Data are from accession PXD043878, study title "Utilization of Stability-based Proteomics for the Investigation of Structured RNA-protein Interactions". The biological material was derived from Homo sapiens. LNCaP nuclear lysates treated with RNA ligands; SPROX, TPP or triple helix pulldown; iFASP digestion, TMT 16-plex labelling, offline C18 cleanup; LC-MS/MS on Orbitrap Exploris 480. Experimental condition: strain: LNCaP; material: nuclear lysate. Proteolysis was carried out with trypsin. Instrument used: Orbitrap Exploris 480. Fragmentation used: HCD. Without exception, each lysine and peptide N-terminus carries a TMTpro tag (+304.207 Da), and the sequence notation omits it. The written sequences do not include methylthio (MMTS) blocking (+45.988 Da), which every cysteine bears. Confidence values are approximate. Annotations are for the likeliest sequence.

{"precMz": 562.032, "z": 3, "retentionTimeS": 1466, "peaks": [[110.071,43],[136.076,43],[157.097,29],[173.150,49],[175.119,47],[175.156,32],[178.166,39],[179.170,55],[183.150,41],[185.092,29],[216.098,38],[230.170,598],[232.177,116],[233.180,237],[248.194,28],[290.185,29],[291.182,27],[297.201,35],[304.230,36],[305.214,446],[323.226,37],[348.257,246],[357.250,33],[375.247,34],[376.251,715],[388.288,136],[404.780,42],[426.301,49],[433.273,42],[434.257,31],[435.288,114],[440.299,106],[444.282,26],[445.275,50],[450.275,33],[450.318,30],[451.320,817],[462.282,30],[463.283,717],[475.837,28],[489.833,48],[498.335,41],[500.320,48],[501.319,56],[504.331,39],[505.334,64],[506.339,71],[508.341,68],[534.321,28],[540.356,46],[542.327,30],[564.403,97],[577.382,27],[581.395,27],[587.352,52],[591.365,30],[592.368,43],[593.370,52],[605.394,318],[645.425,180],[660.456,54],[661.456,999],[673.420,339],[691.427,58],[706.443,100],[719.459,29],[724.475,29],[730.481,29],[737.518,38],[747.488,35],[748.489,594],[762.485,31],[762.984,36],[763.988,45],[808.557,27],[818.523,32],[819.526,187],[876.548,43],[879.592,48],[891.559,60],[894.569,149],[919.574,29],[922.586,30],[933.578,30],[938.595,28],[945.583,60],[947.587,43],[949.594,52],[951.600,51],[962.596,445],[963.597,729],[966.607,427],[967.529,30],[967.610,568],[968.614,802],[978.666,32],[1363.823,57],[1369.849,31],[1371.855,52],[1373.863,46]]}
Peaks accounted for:
305.21: cleaved tag
404.78: b2²⁺
440.30: b3²⁺
451.32: y1
489.83: b4²⁺
508.34: y2
540.36: b5²⁺
605.39: y3
706.44: y4
737.52: b1
808.56: b2
876.55: y6
879.59: b3
947.59: y7
978.67: b4
Peptide matches:
- KAAVTPGK: fairly high, 90%
Modified residues: only the fixed ones; Elemental formula: C58[13C]21H137N13[15N]6O19; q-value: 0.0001; Protein: Nucleolin (NCL, P19338); Residues: 80-87; Species: Homo sapiens; Neutral mass: 1683.074 Da